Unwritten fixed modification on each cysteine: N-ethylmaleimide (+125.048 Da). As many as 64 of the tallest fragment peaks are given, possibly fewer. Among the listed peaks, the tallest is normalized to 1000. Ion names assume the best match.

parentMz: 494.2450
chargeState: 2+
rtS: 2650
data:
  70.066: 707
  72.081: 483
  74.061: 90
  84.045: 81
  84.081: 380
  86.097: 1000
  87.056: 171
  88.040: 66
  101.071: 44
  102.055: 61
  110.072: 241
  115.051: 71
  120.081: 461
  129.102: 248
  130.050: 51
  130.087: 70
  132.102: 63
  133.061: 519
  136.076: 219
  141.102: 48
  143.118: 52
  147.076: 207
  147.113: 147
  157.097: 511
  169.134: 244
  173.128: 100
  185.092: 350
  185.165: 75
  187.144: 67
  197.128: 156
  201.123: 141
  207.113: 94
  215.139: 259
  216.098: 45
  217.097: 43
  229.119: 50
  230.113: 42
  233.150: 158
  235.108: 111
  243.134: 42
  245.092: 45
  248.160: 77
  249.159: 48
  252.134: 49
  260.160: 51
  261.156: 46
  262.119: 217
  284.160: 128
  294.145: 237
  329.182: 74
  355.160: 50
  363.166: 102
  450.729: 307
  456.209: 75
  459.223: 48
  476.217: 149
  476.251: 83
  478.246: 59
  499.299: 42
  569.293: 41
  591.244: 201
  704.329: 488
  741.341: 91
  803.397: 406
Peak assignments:
m/z 147.113: y1 +K
m/z 248.160: y2 +T
m/z 476.217: y3 +C
m/z 591.244: y4 +D
m/z 704.329: y5 +I
m/z 803.397: y6 +V
m/z 450.729: y7++ +P
m/z 185.092: b2 +SP
m/z 284.160: b3 +V
m/z 129.102: y1-H2O
m/z 130.087: y1-NH3
m/z 157.097: a2
m/z 169.134: int(PV-CO)
m/z 197.128: int(PV)
m/z 201.123: int(ID-CO)
m/z 229.119: int(ID)
m/z 70.066: immonium P
m/z 72.081: immonium V
m/z 74.061: immonium T
m/z 84.081: immonium K-NH3
m/z 86.097: immonium L/I
m/z 88.040: immonium D
Best match: SPVIDCTK
Confidence: near certain
Modified residues: only the fixed ones
Theoretical neutral mass: 986.4743 Da
Intensity explained: 58%
Taxon: Caenorhabditis elegans
Order not shown by the fragments: none

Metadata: Sample from Caenorhabditis elegans. Study of how proteasome loss changes ubiquitinated peptides in young adult Caenorhabditis elegans. Day-5 adult worms were fed control vector RNAi or rpn-6 RNAi, and diGly-modified peptides were enriched and quantified label-free. The sample: material: whole worms; genotype: wild type; time: day 5 of adulthood; extract: diGly (K-ε-GG) peptide enrichment; treatment: rpn-6 RNAi. Proteins were subjected to digestion with trypsin. Fragmentation: HCD; instrument: Q Exactive HF.